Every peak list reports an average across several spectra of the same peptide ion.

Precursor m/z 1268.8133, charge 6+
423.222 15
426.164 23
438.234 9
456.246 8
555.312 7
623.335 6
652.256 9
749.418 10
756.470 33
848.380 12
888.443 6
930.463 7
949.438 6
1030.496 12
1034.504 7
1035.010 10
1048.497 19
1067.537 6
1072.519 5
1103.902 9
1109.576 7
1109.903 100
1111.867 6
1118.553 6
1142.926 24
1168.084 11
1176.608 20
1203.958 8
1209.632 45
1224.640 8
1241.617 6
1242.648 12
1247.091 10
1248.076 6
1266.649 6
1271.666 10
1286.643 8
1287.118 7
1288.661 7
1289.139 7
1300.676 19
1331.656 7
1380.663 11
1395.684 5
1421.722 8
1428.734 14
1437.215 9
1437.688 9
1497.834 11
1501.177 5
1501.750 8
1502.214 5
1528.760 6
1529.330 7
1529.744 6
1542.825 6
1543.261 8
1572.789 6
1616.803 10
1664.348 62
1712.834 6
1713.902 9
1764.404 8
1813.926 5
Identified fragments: 756.470 y6 | 1497.834 y13 | 749.418 y13²⁺ | 1428.734 y25²⁺ | 1664.348 y30²⁺ | 1109.903 y30³⁺ | 1713.902 y31²⁺ | 1142.926 y31³⁺ | 1764.404 y32²⁺ | 1176.608 y32³⁺ | 1813.926 y33²⁺ | 1209.632 y33³⁺ | 1242.648 y34³⁺ | 1271.666 y35³⁺ | 1300.676 y36³⁺ | 1421.722 y39³⁺ | 426.164 b3 | 652.256 b5 | 848.380 b7 | 949.438 b8 | 1048.497 b9 | 1247.091 b23²⁺ | 1380.663 b26²⁺ | 1437.215 b27²⁺ | 1030.496 b9-H2O | 423.222 PEPV internal | 623.335 PEPVTV internal
First choice: DYFPEPVTVSWNSGALTSGVHTFPAVLQSSGLYSLSSVVTVPSSSLGTQTYICNVNHKPSNTKVDKRVEPK
How sure: probable, 90%
Not ruled out: nothing close
Bonds covered: 19 of 70

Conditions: Acquired with HCD fragmentation.